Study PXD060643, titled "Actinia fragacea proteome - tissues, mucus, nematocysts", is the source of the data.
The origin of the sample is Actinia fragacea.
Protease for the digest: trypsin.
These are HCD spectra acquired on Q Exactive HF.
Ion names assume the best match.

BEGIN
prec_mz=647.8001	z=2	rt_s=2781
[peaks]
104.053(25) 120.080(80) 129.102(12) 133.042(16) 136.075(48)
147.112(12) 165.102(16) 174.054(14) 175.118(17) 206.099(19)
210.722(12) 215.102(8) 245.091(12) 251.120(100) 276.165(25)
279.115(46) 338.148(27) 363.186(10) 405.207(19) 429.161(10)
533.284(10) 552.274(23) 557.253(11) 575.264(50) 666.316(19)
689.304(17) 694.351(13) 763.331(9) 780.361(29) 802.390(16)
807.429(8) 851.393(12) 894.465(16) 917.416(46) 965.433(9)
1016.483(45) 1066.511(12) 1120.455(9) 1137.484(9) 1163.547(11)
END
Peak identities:
- 147.112: y1
- 363.186: y3
- 575.264: y5
- 689.304: y6
- 802.390: y7
- 917.416: y8
- 1016.483: y9
- 1163.547: y10
- 279.115: b2
- 129.102: y1-18
- 557.253: y5-18
- 251.120: a2
- 215.102: int. VD
- 429.161: int. PDTD
- 104.053: immonium M
- 120.080: immonium F
First choice: MFVDLNPDTDK, 99%
Modified residues: none
Mass error: -4.2 ppm
Intensity explained: 55%
Bonds covered: 8 of 10
Protein match: Guanine nucleotide-binding protein subunit alpha (LOC116288167, A0A6P8H5S7)
Location: 307-317
Order not fixed by the main ion series: P7-D8, T9-D10